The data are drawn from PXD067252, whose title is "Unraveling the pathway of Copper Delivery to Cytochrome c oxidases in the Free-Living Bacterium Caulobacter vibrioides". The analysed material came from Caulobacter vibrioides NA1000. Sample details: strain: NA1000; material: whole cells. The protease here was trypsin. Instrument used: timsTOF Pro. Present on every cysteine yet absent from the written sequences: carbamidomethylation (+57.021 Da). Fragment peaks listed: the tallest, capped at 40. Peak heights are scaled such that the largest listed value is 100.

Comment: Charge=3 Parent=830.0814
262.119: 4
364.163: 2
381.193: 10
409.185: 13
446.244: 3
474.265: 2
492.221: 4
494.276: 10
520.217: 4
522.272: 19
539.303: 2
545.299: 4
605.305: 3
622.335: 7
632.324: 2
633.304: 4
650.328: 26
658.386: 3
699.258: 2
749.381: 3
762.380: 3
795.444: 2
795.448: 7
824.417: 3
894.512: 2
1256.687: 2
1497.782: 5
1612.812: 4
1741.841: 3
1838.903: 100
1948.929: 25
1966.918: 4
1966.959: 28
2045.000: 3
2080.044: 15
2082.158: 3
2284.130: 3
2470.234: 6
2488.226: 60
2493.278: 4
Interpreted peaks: y17 1838.90; precursor 2488.23; y18 1966.96; b6 650.33; y18-H2O 1948.93; b5 522.27; y19 2080.04; b4 409.19; a4 381.19; a5 494.28; y7 795.45; a6 622.34; y14 1497.78; b3 262.12; y15 1612.81; b6-NH3 633.30; y5 545.30; y6 658.39; y14++ 749.38; precursor-NH3+++ 824.42; y21 2284.13; y16 1741.84; y4 474.27; b6-H2O 632.32; y8 894.51
Interpretation: GFGFIQPEDGGQDVFVHIAAVER (99%)
Mass error: +1.6 ppm; Intensity explained: 89%; Cleavages seen: 13 of 22; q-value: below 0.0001